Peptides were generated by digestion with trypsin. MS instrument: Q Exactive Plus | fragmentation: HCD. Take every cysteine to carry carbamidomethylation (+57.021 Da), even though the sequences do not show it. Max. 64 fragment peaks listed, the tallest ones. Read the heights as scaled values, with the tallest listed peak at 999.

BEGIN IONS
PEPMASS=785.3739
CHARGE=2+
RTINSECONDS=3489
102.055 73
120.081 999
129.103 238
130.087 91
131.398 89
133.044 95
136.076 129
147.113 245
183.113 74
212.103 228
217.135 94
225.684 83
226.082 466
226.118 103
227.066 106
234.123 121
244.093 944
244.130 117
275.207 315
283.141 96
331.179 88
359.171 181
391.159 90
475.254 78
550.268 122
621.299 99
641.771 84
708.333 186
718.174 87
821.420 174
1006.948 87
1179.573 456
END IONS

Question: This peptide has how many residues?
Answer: A total of 13 residues.

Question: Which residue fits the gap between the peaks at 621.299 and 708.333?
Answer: With a residue mass of 87.032, serine (S) matches the gap of 87.034.

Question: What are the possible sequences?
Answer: ENFPNFLSACDKK - 99%

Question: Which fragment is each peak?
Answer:
imm F 120.081
b2 244.093
b2-H2O 226.082
y10 1179.573
y2 275.207
y1 147.113
y1-H2O 129.103
internal PN 212.103
y6 708.333
internal NFP 359.171
y7 821.420
y4 550.268
internal DK 244.130
b2-NH3 227.066
y5 621.299
imm C(cam) 133.044
y1-NH3 130.087
b3 391.159
a1 102.055

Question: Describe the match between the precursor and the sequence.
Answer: Using the theoretical m/z of 785.3719, one obtains an error of +2.5 ppm.